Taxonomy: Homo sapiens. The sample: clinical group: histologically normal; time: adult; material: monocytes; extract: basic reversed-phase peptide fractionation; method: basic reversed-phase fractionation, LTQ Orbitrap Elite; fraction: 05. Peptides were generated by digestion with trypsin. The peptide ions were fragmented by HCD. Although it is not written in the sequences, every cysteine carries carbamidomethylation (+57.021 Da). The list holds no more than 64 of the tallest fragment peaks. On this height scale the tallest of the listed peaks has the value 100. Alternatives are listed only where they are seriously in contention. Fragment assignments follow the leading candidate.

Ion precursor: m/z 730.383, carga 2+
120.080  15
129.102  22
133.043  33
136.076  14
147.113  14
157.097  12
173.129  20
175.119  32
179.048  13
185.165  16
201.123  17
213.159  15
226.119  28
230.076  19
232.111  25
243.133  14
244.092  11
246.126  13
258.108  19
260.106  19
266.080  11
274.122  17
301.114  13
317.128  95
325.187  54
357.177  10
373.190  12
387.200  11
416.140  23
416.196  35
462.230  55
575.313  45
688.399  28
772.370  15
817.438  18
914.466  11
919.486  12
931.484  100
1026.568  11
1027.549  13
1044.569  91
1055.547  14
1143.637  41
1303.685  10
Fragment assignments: 175.119 (y1 +R); 462.230 (y4 +GTE); 575.313 (y5 +L); 688.399 (y6 +I); 817.438 (y7 +E); 931.484 (y8 +N); 1044.569 (y9 +L); 1143.637 (y10 +V); 157.097 (b1 +[Carbamyl]-L); 317.128 (b2 +C); 416.196 (b3 +V); 772.370 (b6 +LNE); 1055.547 (b9 +ILG); 387.200 (y3-H2O); 914.466 (y8-NH3); 1027.549 (y9-NH3); 129.102 (a1); 185.165 (int VL-CO); 213.159 (int VL); 232.111 (int CV-CO); 243.133 (int EI); 244.092 (int NE); 260.106 (int CV); 357.177 (int LNE); 373.190 (int CVL); 133.043 (immonium C(cam))
Interpretation: [Carbamyl]-LCVLNEILGTER
Assignment confidence: 99%
Modifications: carbamylation on the N-terminus | Explained intensity: 71% | Protein: Phosphatidylinositol 3,4,5-trisphosphate-dependent Rac exchanger 1 protein (PREX1, Q8TCU6) | Protein positions: 51-62 | Organism: Homo sapiens | Observed mass: 1458.751 Da